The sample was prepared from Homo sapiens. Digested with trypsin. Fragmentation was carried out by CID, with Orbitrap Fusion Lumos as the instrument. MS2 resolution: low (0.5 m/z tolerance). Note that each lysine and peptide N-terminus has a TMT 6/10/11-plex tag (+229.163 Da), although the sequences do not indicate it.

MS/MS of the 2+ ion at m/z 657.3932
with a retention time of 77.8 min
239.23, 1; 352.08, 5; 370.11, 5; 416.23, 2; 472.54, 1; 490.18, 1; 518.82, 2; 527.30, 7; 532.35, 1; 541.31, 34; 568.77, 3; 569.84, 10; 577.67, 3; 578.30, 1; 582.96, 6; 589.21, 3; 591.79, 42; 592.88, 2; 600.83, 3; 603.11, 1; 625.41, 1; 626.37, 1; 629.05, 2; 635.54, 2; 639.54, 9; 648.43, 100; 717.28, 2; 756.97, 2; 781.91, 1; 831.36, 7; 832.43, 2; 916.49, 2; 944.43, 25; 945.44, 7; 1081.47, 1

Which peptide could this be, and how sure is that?
FLVQNIHTL, 99%

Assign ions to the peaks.
352.08 (y_3-H2O) | 370.11 (y_3) | 490.18 (b_2) | 541.31 (b_7^2) | 589.21 (b_3) | 591.79 (b_8^2) | 648.43 (prec-H2O^2) | 717.28 (b_4) | 831.36 (b_5) | 832.43 (b_5 13C) | 944.43 (b_6) | 945.44 (b_6 13C) | 1081.47 (b_7)

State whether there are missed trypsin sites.
It has none.

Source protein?
Ribosome biogenesis protein BRX1 homolog (BRIX1, Q8TDN6), residues 141 to 149.

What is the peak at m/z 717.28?
m/z 717.28 corresponds to b_4, i.e. the first 4 residues (FLVQ), charge 1+.